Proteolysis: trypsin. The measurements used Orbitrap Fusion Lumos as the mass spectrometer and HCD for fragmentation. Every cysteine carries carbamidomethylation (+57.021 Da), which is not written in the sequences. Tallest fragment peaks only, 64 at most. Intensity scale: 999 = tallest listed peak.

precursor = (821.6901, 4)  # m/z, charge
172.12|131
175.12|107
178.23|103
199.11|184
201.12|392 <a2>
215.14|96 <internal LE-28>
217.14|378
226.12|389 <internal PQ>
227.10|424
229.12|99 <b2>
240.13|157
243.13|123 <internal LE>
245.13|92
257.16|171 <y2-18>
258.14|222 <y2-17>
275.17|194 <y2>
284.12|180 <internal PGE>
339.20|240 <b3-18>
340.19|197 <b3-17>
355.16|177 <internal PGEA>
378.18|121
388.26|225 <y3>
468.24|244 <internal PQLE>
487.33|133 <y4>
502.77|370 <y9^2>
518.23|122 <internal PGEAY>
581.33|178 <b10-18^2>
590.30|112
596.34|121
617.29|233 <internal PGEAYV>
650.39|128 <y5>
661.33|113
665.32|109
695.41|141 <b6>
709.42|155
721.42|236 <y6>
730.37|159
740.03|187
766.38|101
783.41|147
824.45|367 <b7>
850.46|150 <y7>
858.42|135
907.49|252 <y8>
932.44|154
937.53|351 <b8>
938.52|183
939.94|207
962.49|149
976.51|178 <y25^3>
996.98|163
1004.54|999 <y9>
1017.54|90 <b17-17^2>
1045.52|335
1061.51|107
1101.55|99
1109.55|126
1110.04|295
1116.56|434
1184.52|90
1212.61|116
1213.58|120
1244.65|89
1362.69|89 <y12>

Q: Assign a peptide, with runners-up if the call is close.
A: DIKPQLELIEDEEKLKETQPGEAYVIQK
Estimated probability: 99%

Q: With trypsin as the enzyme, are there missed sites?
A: The missed-cleavage count is 2, with no cut after K14 and K16.

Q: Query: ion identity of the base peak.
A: Identity of m/z 1004.54: y9 - the last 9 residues (PGEAYVIQK), charge 1+.

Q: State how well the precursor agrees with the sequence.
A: Taking 821.6882 as the calculated m/z, the error equals +2.4 ppm.